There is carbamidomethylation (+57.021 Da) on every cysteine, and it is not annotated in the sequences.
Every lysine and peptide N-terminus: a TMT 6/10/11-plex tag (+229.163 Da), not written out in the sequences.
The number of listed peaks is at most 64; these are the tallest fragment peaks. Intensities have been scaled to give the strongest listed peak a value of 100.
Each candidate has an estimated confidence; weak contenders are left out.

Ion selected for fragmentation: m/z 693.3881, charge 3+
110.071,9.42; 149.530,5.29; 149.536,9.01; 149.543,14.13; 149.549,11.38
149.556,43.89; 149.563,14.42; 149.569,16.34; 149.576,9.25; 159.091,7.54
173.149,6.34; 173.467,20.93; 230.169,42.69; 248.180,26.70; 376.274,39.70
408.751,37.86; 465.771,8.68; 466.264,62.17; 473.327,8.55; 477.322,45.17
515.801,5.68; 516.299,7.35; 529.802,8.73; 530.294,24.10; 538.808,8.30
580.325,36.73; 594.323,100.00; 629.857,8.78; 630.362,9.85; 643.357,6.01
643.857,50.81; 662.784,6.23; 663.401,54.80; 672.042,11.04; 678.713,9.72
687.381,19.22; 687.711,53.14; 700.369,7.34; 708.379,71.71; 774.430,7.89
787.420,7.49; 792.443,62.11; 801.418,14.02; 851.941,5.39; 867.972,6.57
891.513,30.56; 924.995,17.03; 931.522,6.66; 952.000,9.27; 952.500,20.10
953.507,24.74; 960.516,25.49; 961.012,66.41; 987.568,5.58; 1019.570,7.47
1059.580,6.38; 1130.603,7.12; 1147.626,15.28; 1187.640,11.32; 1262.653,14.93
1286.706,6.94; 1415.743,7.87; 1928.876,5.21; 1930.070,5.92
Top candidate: NKDN[Deamidated]QQVEWTK
Confidence: 99%
PTMs: deamidation on N4
Chemical formula: C83[13C]12H151N20[15N]3O28
Calculated mass: 2077.1413 Da
Precursor mass error: +0.6 ppm
Backbone bonds with an ion: 9 of 10
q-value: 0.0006
From protein: Adenylyl cyclase-associated protein (CTHT_0034130, G0S645)
Position in protein: 217-227
Order taken from the database: K2-D3
Annotated peaks: 376.274 y1+ +K; 477.322 y2+ +T; 663.401 y3+ +W; 792.443 y4+ +E; 891.513 y5+ +V; 1019.570 y6+ +Q; 1147.626 y7+ +Q; 1262.653 y8+ +N[Deamidated]; 867.972 y10++ +KD; 408.751 b3++ +NKD; 931.522 b4+ +N[Deamidated]; 466.264 b4++; 1059.580 b5+ +Q; 530.294 b5++; 1187.640 b6+ +Q; 594.323 b6++; 1286.706 b7+ +V; 643.857 b7++; 1415.743 b8+ +E; 708.379 b8++; 801.418 b9++ +W; 851.941 b10++ +T; 774.430 y4-H2O+; 1130.603 y7-NH3+; 687.381 precursor-H2O+++; 687.711 precursor-NH3+++; 159.091 Imm-W; 230.169 cleaved tag

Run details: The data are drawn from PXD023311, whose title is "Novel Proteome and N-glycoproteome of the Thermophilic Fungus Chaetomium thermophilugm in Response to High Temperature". Species of origin: Thermochaetoides thermophila. Experimental condition: strain: CGMCC 3.17990; material: mycelium; medium: CCM medium; time: 3 days growth; temperature: 30, 50 and 55 °C mixed in one TMT set; fraction: 14. Proteins were digested with trypsin. Run on Q Exactive Plus, fragmented with HCD.